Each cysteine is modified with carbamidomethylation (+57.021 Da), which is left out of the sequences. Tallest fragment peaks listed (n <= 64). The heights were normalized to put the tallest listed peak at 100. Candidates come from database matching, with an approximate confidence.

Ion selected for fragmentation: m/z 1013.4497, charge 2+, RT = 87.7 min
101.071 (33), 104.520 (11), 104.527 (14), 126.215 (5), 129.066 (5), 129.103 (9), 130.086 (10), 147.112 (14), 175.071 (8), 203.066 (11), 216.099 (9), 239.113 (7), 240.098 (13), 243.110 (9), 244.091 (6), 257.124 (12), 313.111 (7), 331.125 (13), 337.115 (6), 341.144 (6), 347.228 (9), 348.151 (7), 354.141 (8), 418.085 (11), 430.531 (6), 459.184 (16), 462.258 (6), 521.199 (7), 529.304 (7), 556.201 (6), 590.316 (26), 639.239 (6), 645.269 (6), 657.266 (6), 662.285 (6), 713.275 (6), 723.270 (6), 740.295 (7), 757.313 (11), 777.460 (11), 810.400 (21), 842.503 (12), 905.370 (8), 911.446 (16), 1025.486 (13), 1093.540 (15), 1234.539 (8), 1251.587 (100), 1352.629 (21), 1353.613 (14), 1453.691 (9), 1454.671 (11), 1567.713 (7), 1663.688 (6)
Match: SDQQNTTPENTGYGADSIK
Est. probability: 99%
Not ruled out: none
PTMs: none | Elemental formula: C82H128N24O36 | Precursor error: -3.7 ppm | Share of listed intensity explained: 64% | Backbone bonds with an ion: 13 of 18 | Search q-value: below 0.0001 | Protein's organism: Bordetella bronchiseptica
Fragment assignments: 147.112 -> y1+, 347.228 -> y3+, 462.258 -> y4+, 590.316 -> y6+, 810.400 -> y8+, 911.446 -> y9+, 1025.486 -> y10+, 1251.587 -> y12+, 1352.629 -> y13+, 1453.691 -> y14+, 1567.713 -> y15+, 203.066 -> b2+, 331.125 -> b3+, 459.184 -> b4+, 129.103 -> y1-H2O+, 130.086 -> y1-NH3+, 313.111 -> b3-H2O+, 556.201 -> b5-NH3+, 757.313 -> b7-H2O+, 175.071 -> a2+, 129.066 -> int GA, 216.099 -> int NT, 243.110 -> int QN, 244.091 -> int DQ, 257.124 -> int QQ, 341.144 -> int PEN, 101.071 -> Q immonium

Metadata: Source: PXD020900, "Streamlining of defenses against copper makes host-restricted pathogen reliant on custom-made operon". The sample was obtained from Bordetella bronchiseptica. Proteins were subjected to digestion with trypsin. Mass spectrometer used: Q Exactive.